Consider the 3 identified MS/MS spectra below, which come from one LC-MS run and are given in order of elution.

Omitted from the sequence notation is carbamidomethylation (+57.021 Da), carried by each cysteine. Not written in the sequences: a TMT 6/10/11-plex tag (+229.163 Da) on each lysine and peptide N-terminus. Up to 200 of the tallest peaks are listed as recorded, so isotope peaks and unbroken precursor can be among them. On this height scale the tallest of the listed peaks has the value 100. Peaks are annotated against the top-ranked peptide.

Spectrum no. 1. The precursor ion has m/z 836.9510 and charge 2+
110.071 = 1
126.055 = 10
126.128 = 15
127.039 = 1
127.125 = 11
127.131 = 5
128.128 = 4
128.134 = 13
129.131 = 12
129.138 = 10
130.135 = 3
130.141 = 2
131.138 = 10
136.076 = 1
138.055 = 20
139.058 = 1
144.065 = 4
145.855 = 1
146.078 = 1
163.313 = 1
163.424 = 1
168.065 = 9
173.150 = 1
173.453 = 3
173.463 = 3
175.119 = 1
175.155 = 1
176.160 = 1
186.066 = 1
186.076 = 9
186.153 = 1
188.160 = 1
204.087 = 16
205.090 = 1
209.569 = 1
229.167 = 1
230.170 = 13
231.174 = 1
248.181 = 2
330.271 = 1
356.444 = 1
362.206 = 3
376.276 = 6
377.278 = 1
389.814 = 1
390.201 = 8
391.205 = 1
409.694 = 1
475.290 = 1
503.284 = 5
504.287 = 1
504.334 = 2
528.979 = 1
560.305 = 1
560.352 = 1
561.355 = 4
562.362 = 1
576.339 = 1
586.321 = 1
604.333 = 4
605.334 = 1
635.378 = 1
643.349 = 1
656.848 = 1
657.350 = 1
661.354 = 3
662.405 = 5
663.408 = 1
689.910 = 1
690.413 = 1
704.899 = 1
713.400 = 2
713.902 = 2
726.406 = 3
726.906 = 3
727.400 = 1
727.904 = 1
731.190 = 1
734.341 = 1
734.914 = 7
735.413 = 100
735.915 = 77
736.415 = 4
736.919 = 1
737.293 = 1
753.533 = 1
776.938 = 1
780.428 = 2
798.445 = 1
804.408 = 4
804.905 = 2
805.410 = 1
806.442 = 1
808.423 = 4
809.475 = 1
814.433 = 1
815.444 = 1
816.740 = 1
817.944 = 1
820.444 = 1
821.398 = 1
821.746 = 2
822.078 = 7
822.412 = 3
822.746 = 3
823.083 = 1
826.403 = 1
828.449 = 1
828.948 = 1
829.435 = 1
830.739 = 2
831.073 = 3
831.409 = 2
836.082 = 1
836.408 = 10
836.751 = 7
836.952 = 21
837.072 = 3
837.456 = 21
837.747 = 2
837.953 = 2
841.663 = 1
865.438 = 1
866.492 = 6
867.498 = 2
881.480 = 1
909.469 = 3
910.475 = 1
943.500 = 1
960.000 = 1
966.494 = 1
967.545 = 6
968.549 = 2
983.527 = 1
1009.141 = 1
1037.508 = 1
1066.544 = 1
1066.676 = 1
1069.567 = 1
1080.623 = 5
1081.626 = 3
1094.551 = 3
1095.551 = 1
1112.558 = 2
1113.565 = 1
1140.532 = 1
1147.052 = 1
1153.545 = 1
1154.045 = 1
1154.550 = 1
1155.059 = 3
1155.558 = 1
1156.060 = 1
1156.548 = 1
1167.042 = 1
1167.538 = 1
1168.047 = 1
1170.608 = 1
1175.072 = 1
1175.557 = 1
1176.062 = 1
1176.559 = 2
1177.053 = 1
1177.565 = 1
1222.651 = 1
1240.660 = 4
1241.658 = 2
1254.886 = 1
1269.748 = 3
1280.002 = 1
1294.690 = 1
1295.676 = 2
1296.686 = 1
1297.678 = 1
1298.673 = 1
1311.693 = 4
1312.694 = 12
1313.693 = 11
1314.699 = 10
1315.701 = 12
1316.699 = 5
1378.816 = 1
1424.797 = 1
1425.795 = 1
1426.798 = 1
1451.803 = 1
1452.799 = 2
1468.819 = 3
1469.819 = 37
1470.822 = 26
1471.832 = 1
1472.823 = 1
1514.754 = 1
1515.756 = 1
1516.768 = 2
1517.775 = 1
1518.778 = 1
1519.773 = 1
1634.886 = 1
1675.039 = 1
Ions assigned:
ion	m/z
y1 +K	376.276
y2 +Q	504.334
y3 +G	561.355
y4 +T	662.405
y5 +F	809.475
y6 +G	866.492
y7 +T	967.545
y8 +L	1080.623
b1 +C	390.201
b2 +L	503.284
b3 +T	604.333
b4 +G	661.354
b5 +F	808.423
b6 +T	909.469
b7 +G	966.494
b8 +Q	1094.551
a1	362.206
a2	475.290
a5	780.428
a6	881.480
HexNAc fragment	138.055
HexNAc fragment	144.065
HexNAc-2H2O	168.065
HexNAc-H2O	186.076
HexNAc	204.087
Y0++	735.413
Y0	1469.819
parent++	836.952
whole tag	230.170
reporter	126.128
reporter	127.125
reporter	127.131
reporter	128.128
reporter	128.134
reporter	129.131
reporter	129.138
reporter	130.135
reporter	130.141
reporter	131.138
HexNAc fragment isotope	139.058
HexNAc isotope	205.090
whole tag isotope	231.174
y1 isotope	377.278
b1 isotope	391.205
b2 isotope	504.287
y3 isotope	562.362
b3 isotope	605.334
y4 isotope	663.408
Y0++ isotope	735.915
Y0++ 2nd isotope	736.415
Y0++ 3rd isotope	736.919
parent++ isotope	837.456
parent++ 2nd isotope	837.953
y6 isotope	867.498
b6 isotope	910.475
y7 isotope	968.549
y8 isotope	1081.626
b8 isotope	1095.551
Y0 isotope	1470.822
Y0 2nd isotope	1471.832
Y0 3rd isotope	1472.823
Ranking: {"CLTGFTGQK plus O-linked sugar of composition HexNAc1 (+203.079 Da), site not determined": "90%"}

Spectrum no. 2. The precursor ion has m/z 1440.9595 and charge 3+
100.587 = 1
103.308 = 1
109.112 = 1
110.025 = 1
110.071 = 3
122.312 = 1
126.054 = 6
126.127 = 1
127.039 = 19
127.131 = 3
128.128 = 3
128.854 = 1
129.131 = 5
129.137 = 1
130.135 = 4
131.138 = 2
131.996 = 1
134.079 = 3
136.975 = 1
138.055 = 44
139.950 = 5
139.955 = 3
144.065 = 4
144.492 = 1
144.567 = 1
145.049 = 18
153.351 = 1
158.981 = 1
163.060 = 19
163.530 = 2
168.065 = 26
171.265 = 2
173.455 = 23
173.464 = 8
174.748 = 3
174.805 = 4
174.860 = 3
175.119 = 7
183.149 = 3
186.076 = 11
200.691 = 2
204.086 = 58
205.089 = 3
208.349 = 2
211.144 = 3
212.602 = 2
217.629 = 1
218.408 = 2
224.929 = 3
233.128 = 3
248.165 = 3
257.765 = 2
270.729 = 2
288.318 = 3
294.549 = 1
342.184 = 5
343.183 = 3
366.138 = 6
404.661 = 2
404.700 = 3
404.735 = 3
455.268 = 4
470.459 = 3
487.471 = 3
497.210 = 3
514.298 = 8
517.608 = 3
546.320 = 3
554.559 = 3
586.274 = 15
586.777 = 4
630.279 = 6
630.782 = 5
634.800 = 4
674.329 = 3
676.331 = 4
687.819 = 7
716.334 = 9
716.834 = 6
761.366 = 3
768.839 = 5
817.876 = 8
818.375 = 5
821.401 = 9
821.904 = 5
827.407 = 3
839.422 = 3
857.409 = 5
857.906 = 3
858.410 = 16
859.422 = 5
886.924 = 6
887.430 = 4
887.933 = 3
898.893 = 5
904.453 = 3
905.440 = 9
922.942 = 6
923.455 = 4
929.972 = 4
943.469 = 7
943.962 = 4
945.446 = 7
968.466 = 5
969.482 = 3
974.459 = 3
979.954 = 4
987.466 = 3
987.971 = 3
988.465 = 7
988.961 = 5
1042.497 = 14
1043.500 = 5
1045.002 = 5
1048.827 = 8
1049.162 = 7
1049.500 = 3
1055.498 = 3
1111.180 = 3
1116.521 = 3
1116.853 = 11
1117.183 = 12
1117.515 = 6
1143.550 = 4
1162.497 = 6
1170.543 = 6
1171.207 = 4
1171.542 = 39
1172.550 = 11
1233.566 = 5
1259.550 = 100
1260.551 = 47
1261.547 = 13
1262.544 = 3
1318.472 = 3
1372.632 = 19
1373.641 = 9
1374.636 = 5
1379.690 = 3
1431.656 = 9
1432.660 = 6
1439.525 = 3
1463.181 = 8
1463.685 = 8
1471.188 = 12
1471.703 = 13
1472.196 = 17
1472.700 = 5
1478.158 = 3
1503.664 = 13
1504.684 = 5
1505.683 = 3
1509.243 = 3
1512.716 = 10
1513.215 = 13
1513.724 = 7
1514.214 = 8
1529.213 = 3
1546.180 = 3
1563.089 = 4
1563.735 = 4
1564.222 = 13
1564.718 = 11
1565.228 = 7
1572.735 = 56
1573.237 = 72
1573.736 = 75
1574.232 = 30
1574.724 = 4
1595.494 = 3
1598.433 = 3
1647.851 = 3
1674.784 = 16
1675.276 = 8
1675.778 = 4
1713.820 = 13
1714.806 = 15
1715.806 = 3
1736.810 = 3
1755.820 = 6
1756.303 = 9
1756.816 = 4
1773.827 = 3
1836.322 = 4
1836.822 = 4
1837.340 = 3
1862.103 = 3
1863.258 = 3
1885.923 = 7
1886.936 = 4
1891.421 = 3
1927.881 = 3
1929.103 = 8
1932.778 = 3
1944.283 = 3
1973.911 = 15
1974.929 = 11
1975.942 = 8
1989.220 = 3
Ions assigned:
ion	m/z
y1 +R	175.119
y4 +PLE	514.298
y5 +C	674.329
y6 +S	761.366
y7 +P	858.410
y8 +S	945.446
y10 +GC	1162.497
y11 +P	1259.550
y11++	630.279
y12 +L	1372.632
y13 +M	1503.664
y15 +PL	1713.820
y15++	857.409
y17 +PY	1973.911
y17++	987.466
b5	839.422
b6 +E	968.466
b16++	1042.497
b5-H2O	821.401
HexNAc fragment	138.055
HexNAc fragment	144.065
HexNAc-2H2O	168.065
HexNAc-H2O	186.076
HexNAc	204.086
HexHexNAc	366.138
Y1+++	1048.827
Y2+++	1116.521
Y3+++	1170.543
Y0++	1471.188
Y1++	1572.735
Y4++	1836.322
PL-CO internal	183.149
PL internal	211.144
PLM internal	342.184
PLML internal	455.268
Imm-H	110.071
reporter	126.127
reporter	127.131
reporter	128.128
reporter	129.131
reporter	129.137
reporter	130.135
reporter	131.138
HexNAc isotope	205.089
y11++ isotope	630.782
y15++ isotope	857.906
y17++ isotope	987.971
y17++ 2nd isotope	988.465
y17++ 3rd isotope	988.961
Y1+++ isotope	1049.162
Y1+++ 2nd isotope	1049.500
Y2+++ isotope	1116.853
Y2+++ 2nd isotope	1117.183
Y2+++ 3rd isotope	1117.515
y11 isotope	1260.551
y11 2nd isotope	1261.547
y11 3rd isotope	1262.544
y12 isotope	1373.641
y12 2nd isotope	1374.636
Y0++ isotope	1471.703
Y0++ 2nd isotope	1472.196
Y0++ 3rd isotope	1472.700
Y1++ isotope	1573.237
Y1++ 2nd isotope	1573.736
Y1++ 3rd isotope	1574.232
Y4++ isotope	1836.822
y17 isotope	1974.929
y17 2nd isotope	1975.942
Ranking: {"N[Glycan:HexNAc2Hex6]ETQHEPYPLMLPGCSPSCPLER picked at isotope +1": "90%"}
Calculated mass: 4318.8528 Da
Share of listed intensity explained: 58%
Protein match: Prostatic acid phosphatase (ACP3, P15309)
Residues: 333-355

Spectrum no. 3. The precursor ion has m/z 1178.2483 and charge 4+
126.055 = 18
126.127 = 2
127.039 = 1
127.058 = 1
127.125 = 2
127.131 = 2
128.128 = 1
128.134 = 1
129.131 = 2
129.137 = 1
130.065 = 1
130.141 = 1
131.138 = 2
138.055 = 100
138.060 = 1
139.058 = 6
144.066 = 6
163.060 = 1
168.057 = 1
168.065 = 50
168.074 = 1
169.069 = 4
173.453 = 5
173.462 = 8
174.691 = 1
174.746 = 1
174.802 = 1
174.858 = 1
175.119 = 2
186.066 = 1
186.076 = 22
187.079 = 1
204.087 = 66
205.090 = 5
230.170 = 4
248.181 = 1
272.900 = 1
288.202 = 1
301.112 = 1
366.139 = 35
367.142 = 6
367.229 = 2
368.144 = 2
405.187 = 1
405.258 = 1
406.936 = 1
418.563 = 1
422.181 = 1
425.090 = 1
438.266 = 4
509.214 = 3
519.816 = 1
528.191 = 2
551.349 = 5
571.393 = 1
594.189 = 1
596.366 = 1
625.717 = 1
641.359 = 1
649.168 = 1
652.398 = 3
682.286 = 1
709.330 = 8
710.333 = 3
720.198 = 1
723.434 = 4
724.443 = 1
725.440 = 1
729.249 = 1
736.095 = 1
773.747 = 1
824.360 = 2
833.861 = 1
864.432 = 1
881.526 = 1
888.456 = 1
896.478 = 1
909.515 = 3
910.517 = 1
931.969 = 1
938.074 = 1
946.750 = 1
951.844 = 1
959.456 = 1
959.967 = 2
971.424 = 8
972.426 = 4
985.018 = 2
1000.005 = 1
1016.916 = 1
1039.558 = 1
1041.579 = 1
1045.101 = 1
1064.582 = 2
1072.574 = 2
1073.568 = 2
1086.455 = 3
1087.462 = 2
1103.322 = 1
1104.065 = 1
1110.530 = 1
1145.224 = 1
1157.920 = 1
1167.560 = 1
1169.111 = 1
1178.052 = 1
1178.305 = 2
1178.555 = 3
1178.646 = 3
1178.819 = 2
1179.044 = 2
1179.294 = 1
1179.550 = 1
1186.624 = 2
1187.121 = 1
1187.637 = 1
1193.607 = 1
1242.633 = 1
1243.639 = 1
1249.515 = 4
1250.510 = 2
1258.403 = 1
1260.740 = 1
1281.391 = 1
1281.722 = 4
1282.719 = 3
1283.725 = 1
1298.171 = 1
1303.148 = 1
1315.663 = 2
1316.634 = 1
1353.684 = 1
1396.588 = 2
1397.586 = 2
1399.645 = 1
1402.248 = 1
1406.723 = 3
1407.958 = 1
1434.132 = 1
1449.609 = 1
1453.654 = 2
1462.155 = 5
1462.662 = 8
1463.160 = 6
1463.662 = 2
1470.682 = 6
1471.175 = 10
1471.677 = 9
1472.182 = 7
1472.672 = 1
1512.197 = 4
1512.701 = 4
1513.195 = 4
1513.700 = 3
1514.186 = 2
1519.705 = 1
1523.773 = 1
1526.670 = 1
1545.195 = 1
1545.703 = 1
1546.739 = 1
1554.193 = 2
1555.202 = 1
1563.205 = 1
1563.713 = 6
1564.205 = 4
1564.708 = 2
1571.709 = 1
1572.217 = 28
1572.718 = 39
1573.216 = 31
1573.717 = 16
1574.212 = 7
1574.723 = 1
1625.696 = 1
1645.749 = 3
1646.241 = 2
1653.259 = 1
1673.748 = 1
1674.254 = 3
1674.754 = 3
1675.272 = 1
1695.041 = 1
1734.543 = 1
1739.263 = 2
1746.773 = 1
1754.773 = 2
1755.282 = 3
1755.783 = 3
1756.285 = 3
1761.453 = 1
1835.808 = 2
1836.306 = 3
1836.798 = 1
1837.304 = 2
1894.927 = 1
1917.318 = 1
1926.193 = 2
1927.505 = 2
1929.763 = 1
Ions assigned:
ion	m/z
y1 +R	175.119
y3 +CS	422.181
y4 +S	509.214
y6 +SL	709.330
y7 +D	824.360
y8 +F	971.424
y9 +D	1086.455
y10 +Y	1249.515
y11 +F	1396.588
y13 +TQ	1625.696
b1 +H	367.229
b2 +A	438.266
b3 +I	551.349
b4 +T	652.398
b5 +A	723.434
b6 +W	909.515
b7 +Y	1072.574
b8 +N	1186.624
b9 +E	1315.663
HexNAc fragment	138.055
HexNAc fragment	144.066
HexNAc-2H2O	168.065
HexNAc-H2O	186.076
HexNAc	204.087
HexHexNAc	366.139
Hex2HexNAc	528.191
Y0++	1470.682
Y1++	1572.217
Y2+Fuc++	1746.773
Y3++	1754.773
Y4++	1835.808
whole tag	230.170
reporter	126.127
reporter	127.125
reporter	127.131
reporter	128.128
reporter	128.134
reporter	129.131
reporter	129.137
reporter	130.141
reporter	131.138
HexNAc fragment isotope	139.058
HexNAc-2H2O isotope	169.069
HexNAc-H2O isotope	187.079
HexNAc isotope	205.090
HexHexNAc isotope	367.142
HexHexNAc 2nd isotope	368.144
y6 isotope	710.333
b5 isotope	724.443
b5 2nd isotope	725.440
b6 isotope	910.517
y8 isotope	972.426
b7 isotope	1073.568
y9 isotope	1087.462
b8 isotope	1187.637
y10 isotope	1250.510
y11 isotope	1397.586
Y0++ isotope	1471.175
Y0++ 2nd isotope	1471.677
Y0++ 3rd isotope	1472.182
Y1++ isotope	1572.718
Y1++ 2nd isotope	1573.216
Y1++ 3rd isotope	1573.717
Y3++ isotope	1755.282
Y3++ 2nd isotope	1755.783
Y3++ 3rd isotope	1756.285
Y4++ isotope	1836.306
Y4++ 2nd isotope	1836.798
Y4++ 3rd isotope	1837.304
Ranking: {"HAITAWYNETQFYDFDSLSCSR with an N-glycan of about 1769 Da, composition not settled, taking the precursor as the M+1 isotope peak": "90%"}

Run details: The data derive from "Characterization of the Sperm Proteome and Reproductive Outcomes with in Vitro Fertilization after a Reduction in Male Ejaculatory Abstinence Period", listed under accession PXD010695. This one is from Homo sapiens. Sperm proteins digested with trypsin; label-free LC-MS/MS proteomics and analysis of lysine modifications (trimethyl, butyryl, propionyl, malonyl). Experimental condition: material: sperm from semen; clinical group: normal. The peptides come from proteins digested with trypsin. These are HCD spectra acquired on Orbitrap Fusion.